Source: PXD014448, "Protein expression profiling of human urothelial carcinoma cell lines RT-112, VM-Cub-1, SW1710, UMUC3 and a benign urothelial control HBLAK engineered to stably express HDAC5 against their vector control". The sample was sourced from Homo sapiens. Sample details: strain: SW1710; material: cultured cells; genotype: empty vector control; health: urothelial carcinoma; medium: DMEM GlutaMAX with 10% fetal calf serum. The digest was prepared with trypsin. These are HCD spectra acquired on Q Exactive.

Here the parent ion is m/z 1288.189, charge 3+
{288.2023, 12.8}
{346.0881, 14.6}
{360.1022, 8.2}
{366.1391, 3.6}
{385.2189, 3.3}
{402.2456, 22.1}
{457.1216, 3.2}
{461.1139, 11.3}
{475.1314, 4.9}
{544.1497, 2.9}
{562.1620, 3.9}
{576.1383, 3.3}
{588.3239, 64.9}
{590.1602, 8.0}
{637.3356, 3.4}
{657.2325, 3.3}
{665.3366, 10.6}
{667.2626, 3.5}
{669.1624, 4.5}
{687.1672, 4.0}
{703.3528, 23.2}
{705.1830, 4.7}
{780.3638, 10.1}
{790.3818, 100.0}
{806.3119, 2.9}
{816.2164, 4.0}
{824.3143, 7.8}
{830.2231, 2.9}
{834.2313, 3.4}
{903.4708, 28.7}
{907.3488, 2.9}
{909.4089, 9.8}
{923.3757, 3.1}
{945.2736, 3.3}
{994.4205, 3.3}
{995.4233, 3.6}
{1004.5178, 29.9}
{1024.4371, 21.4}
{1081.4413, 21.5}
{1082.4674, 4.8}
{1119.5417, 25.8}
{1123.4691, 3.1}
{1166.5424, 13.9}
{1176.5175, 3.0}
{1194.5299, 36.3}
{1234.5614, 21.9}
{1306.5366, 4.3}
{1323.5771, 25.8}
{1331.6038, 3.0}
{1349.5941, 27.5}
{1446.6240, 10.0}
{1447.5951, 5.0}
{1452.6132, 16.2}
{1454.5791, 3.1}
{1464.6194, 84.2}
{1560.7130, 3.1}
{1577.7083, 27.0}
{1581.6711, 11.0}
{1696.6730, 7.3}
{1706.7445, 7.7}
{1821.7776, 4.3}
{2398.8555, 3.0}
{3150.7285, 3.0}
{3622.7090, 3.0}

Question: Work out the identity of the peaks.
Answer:
mz,ion
288.2023,y_2
402.2456,y_3
588.3239,y_4
703.3528,y_5
790.3818,y_6
903.4708,y_7
1004.5178,y_8
1119.5417,y_9
1234.5614,y_10
1349.5941,y_11
1464.6194,y_12
1577.7083,y_13
1706.7445,y_14
1821.7776,y_15
665.3366,b_6
780.3638,b_7
909.4089,b_8
1024.4371,b_9
1081.4413,b_10
1194.5299,b_11
1323.5771,b_12
1452.6132,b_13
1581.6711,b_14
1696.6730,b_15
385.2189,y_3-NH3
1446.6240,y_12-H2O
1447.5951,y_12-NH3
1176.5175,b_11-H2O
1306.5366,b_12-NH3
1166.5424,a_11
346.0881,internal DDD
360.1022,internal DED
461.1139,internal DDDD
475.1314,internal EDDD

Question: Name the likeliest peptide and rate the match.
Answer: TVAQQHDEDGIEEEDDDDDEIDDDDTISDWNLR (99%)

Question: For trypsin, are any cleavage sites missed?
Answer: None were missed.